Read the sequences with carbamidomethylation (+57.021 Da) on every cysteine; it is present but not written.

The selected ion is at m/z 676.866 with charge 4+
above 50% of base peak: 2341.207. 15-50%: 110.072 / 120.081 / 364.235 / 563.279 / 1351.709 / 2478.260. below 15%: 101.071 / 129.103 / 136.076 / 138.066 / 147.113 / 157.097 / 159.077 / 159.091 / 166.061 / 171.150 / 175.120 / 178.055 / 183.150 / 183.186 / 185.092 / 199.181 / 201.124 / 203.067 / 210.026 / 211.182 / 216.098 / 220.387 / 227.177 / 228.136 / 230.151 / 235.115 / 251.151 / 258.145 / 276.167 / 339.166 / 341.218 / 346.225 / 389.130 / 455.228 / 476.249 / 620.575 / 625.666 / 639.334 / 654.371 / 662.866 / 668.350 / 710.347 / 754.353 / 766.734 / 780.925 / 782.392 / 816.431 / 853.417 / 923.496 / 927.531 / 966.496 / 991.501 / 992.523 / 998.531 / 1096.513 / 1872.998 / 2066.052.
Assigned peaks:
imm H	110.072
imm F	120.081
int(SA)	159.077
y1	175.120
a2	199.181
b2	227.177
int(LH)	251.151
y2	276.167
b3-H2O	346.225
b3	364.235
y4	476.249
y5	563.279
int(PRREE)	668.350
y6	710.347
y17-H2O 2+	992.523
y16	1872.998
y20	2341.207
y21	2478.260
Sequence: ILHPIEEPRREELTPIAFSAETR
Posterior probability: 0.90
Alternatives: none in contention
Mods: none | Explained intensity: 65% | Bond coverage: 8 of 22 | Residues the ladder does not order: P4-E7, P8-A17, A20-E21

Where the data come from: Digestion protease: trypsin. Tandem mass spectra were obtained on Orbitrap Fusion. Fragment m/z values are singly charged equivalents where a charge could be assigned, and as recorded otherwise.